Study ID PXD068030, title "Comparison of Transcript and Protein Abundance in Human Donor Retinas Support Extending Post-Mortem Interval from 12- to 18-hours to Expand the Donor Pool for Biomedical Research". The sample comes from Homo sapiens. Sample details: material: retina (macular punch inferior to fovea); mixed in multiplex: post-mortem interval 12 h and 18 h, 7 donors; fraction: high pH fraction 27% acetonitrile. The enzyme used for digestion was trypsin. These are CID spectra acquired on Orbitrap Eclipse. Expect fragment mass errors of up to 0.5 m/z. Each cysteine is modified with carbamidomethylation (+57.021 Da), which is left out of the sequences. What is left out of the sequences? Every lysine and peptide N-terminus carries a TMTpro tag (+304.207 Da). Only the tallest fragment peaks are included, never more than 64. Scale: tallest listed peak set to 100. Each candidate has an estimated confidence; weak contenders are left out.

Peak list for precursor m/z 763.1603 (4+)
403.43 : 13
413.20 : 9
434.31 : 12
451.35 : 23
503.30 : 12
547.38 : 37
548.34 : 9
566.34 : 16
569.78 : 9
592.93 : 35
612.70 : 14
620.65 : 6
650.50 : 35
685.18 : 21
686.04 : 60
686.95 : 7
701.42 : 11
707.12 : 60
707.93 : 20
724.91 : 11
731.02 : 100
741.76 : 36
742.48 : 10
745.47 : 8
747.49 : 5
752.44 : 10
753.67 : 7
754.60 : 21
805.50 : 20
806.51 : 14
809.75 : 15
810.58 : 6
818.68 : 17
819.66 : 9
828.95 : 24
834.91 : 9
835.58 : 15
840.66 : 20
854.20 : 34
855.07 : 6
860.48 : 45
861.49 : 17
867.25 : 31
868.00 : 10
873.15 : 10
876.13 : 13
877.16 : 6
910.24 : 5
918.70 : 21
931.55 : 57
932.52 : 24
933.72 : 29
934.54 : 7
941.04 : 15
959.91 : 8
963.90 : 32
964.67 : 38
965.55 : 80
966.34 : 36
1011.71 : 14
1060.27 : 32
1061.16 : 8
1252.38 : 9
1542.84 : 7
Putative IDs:
1. EIPTDAPWEAQHADKWDK (confidence 99%)
PTMs: only the fixed ones
Explained intensity: 63%
Organism: Homo sapiens
Measured neutral mass: 3048.612 Da
Fragment ions:
  434.31 b(1)
  451.35 y(1)
  547.38 b(2)
  548.34 b(2) isotope
  566.34 y(2)
  569.78 y(9)(3+)
  592.93 y(4)(2+)
  612.70 y(10)(3+)
  650.50 y(5)(2+)
  686.04 y(6)(2+)
  707.12 y(12)(3+)
  731.02 y(13)(3+)
  745.47 b(4)
  752.44 y(3)
  754.60 y(7)(2+)
  818.68 y(8)(2+)
  828.95 b(16)(3+)
  840.66 b(12)(2+)
  854.20 y(9)(2+)
  860.48 b(5)
  861.49 b(5) isotope
  867.25 b(17)(3+) or b(13)-H2O(2+)
  873.15 y(17)(3+)
  876.13 b(13)(2+)
  918.70 y(10)(2+)
  931.55 b(6)
  932.52 b(6) isotope
  933.72 b(14)(2+)
  1011.71 y(11)(2+)
  1060.27 y(12)(2+)
  1252.38 y(16)(2+)
  1542.84 b(11)